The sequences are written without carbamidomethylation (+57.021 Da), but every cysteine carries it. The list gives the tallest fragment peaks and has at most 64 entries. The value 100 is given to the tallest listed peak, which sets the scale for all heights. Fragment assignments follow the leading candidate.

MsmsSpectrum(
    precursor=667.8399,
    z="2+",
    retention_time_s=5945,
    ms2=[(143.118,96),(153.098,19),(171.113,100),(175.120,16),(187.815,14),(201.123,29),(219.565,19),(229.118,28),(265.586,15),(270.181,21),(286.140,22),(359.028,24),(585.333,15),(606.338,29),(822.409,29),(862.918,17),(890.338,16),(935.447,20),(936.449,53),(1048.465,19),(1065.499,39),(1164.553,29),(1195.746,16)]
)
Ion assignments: y1 +R (175.12) | y5 (606.34) | y7 +TD (822.41) | y8 +N (936.45) | y9 +E (1065.50) | y10 +V (1164.55) | b2 +AV (171.11) | b3 +V (270.18) | y9-NH3 (1048.47) | a2 (143.12) | int VE-CO (201.12) | int VE (229.12) | int DAV (286.14)
Rank 1: AVVENTDAVFNR
How sure: almost certain, 99%
Modifications: none
Formula: C57H91N17O20
Precursor mass error: +2.0 ppm
Share of listed intensity explained: 74%
Bonds covered: 6 of 11
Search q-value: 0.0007
Protein: Sucrose-phosphatase (LOC112275244, Q45FX0)
Taxon: Physcomitrium patens
Measured neutral mass: 1333.665 Da

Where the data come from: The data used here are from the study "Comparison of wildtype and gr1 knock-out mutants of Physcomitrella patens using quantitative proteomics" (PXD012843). In terms of species, the sample is from Physcomitrium patens. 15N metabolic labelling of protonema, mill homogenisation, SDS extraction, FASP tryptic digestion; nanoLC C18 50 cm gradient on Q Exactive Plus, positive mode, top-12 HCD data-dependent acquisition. The sample: material: protonema; treatment: high light; time: 1 h; mixed genotypes: wild type background (plastid roGFP2 sensor line) and gr1 knockout. Peptides were produced with trypsin as the protease. The data were collected using HCD fragmentation.